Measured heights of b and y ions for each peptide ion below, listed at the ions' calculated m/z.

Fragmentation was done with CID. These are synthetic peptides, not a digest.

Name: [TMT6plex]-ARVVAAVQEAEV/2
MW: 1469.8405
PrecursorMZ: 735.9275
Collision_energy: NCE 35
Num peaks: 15
399.26 2 b6++
448.80 3 b7++
457.31 2 b2+
512.83 15 b8++
575.27 1 y5+
577.35 50 b9++
612.87 52 b10++
655.45 4 b4+
677.39 100 b11++
726.48 6 b5+
797.52 6 b6+
896.59 13 b7+
1024.65 8 b8+
1153.69 4 b9+
1224.73 4 b10+

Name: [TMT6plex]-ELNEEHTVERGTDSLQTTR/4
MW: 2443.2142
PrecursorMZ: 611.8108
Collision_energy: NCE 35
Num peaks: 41
359.21 5 b1+
377.21 4 y3+
472.30 6 b2+
488.59 2 y13+++
489.75 4 y9++
491.25 18 b6++
505.27 14 y4+
508.59 1 b11+++
534.27 35 y14+++
541.77 9 b7++
542.28 10 b12+++
567.80 9 y10++
577.29 19 y15+++
580.62 47 b13+++
586.34 15 b3+
591.30 3 b8++
618.36 2 y5+
632.32 12 y11++
647.32 6 b15+++
655.82 2 b9++
658.32 3 y17+++
681.85 22 y12++
690.01 9 b16+++
696.01 3 y18+++
705.39 40 y6+
715.38 55 b4+
723.69 12 b17+++
732.38 100 y13++
733.88 23 b10++
757.37 4 b18+++
800.91 43 y14++
820.42 2 y7+
844.42 40 b5+
865.43 5 y15++
870.42 2 b13++
913.94 4 b14++
921.46 1 y8+
929.95 2 y16++
970.48 3 b15++
978.49 4 y9+
1034.51 2 b16++

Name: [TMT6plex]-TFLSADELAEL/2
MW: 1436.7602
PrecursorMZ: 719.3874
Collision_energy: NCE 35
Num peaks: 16
261.14 12 y2+
332.18 12 y3+
445.27 6 y4+
478.29 6 b2+
574.31 6 y5+
591.37 53 b3+
678.40 12 b4+
689.34 12 y6+
749.44 18 b5+
847.40 6 y8+
864.47 18 b6+
993.51 76 b7+
1106.59 100 b8+
1107.56 53 y10+
1177.63 100 b9+
1306.67 6 b10+

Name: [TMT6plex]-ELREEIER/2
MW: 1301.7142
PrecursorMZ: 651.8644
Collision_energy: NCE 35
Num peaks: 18
304.16 4 y2+
359.21 36 b1+
379.22 4 b4++
416.22 2 y6++
417.25 47 y3+
443.75 19 b5++
472.76 100 y7++
500.29 11 b6++
546.29 28 y4+
564.81 51 b7++
628.40 16 b3+
675.33 15 y5+
757.44 22 b4+
831.43 2 y6+
886.48 43 b5+
944.52 25 y7+
999.57 7 b6+
1128.61 91 b7+

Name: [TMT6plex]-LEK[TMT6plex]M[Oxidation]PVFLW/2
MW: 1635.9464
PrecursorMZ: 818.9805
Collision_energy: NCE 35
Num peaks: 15
318.18 1 y2+
343.25 5 b1+
472.30 8 b2+
488.80 6 b4++
537.33 2 b5++
586.86 37 b6++
660.39 63 b7++
661.37 8 y5+
716.94 100 b8++
829.55 5 b3+
976.59 10 b4+
1165.66 5 y7+
1172.71 4 b6+
1294.71 3 y8+
1319.78 2 b7+

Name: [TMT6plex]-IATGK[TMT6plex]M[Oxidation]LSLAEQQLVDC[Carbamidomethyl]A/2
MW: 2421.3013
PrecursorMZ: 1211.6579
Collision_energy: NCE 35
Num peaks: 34
414.29 2 b2+
464.18 2 y4+
515.34 3 b3+
572.36 3 b4+
577.27 2 y5+
695.43 7 b9++
705.32 2 y6+
730.95 5 b10++
795.47 9 b11++
833.38 2 y7+
859.50 20 b12++
923.53 54 b13++
925.98 3 y14++
929.62 7 b5+
954.49 1 y15++
962.42 2 y8+
980.07 100 b14++
1005.02 2 y16++
1029.61 98 b15++
1033.46 4 y9+
1040.53 57 y17++
1076.65 5 b6+
1087.12 95 b16++
1146.55 4 y10+
1167.13 15 b17++
1189.74 13 b7+
1233.58 1 y11+
1276.77 5 b8+
1389.85 9 b9+
1460.89 7 b10+
1589.93 14 b11+
1717.99 3 b12+
1846.05 4 b13+
1959.13 2 b14+

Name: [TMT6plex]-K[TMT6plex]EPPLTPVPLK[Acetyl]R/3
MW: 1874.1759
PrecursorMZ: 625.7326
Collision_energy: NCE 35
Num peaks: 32
278.18 4 y4++
294.22 11 b1++
327.72 3 y5++
345.22 49 y2+
358.74 100 b2++
376.24 5 y6++
407.27 24 b3++
426.77 2 y7++
455.79 9 b4++
458.31 3 y3+
512.33 43 b5++
531.84 3 y9++
555.36 48 y4+
562.86 94 b6++
580.36 49 y10++
587.43 8 b1+
611.38 21 b7++
654.43 7 y5+
660.92 41 b8++
709.44 2 b9++
716.47 34 b2+
751.48 82 y6+
765.99 5 b10++
813.52 1 b3+
851.04 16 b11++
852.53 28 y7+
965.61 4 y8+
1023.66 4 b5+
1062.67 6 y9+
1124.71 9 b6+
1159.72 39 y10+
1320.83 3 b8+

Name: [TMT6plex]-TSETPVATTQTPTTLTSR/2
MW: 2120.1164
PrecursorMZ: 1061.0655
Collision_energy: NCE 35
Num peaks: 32
331.22 5 b1+
363.20 2 y3+
418.25 9 b2+
476.28 2 y4+
502.77 1 y9++
547.29 47 b3+
577.33 3 y5+
603.82 13 y11++
648.34 50 b4+
678.38 1 y6+
745.39 3 b5+
775.43 41 y7+
844.46 31 b6+
876.48 17 y8+
915.50 27 b7+
1004.54 10 y9+
1016.55 18 b8+
1105.58 23 y10+
1117.59 6 b9+
1206.63 32 y11+
1245.65 14 b10+
1277.67 39 y12+
1346.70 21 b11+
1376.74 6 y13+
1473.79 100 y14+
1544.80 2 b13+
1574.84 28 y15+
1645.85 1 b14+
1703.88 5 y16+
1758.93 1 b15+
1790.91 12 y17+
1947.01 3 b17+

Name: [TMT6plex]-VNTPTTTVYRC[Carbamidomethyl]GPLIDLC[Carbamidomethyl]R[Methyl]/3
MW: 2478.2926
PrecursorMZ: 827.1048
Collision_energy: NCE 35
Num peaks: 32
329.24 5 b1+
443.28 5 b2+
450.75 1 y7++
462.25 28 y3+
544.33 8 b3+
577.28 4 y4+
637.33 1 y10++
681.88 5 b10++
690.36 3 y5+
718.86 2 y11++
742.43 3 b5+
761.90 3 b11++
768.39 1 y12++
790.41 8 b12++
803.44 3 y6+
818.92 1 y13++
843.48 2 b6+
869.44 2 y14++
895.48 11 b14++
900.50 6 y7+
944.53 4 b7+
952.02 11 b15++
957.52 7 y8+
968.49 16 y16++
1009.53 100 b16++
1019.02 5 y17++
1043.59 5 b8+
1066.07 9 b17++
1076.04 25 y18++
1117.55 8 y9+
1146.09 11 b18++
1206.66 1 b9+

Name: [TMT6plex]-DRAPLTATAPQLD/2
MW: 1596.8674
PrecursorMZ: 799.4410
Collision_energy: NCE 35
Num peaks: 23
345.20 6 b1+
472.24 25 y4+
477.78 3 b7++
501.30 3 b2+
528.31 7 b8++
543.28 5 y5+
563.82 11 b9++
572.34 4 b3+
612.35 6 b10++
644.33 1 y6+
669.39 4 b4+
676.38 100 b11++
715.36 2 y7+
732.92 61 b12++
782.47 7 b5+
883.52 4 b6+
954.56 7 b7+
1026.55 2 y10+
1055.60 8 b8+
1097.58 1 y11+
1126.64 53 b9+
1253.68 6 y12+
1351.75 3 b11+

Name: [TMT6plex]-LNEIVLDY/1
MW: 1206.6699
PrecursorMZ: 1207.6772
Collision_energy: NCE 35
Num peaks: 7
343.25 1 b1+
457.30 6 b2+
586.34 36 b3+
699.42 44 b4+
798.49 63 b5+
911.58 41 b6+
1026.60 100 b7+